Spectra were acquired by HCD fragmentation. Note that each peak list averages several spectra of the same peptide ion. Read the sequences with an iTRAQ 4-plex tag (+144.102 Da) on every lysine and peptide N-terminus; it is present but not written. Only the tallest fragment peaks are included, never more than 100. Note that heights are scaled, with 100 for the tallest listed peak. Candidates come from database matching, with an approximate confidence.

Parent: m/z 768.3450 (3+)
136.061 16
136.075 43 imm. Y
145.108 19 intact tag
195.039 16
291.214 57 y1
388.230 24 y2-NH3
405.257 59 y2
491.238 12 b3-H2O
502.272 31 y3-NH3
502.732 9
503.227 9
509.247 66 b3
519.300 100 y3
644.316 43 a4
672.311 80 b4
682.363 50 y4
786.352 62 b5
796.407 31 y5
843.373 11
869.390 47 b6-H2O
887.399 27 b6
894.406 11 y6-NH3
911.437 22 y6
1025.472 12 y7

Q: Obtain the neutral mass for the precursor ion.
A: 2302.013 Da. Working: subtract the proton mass 1.00728 from the m/z, then multiply by 3.

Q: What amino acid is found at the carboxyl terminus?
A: The residue is lysine (K).

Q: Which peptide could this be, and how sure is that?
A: YSNYNTYNNNDNYNNK
Confidence: very high, 99%
Competing matches: none in contention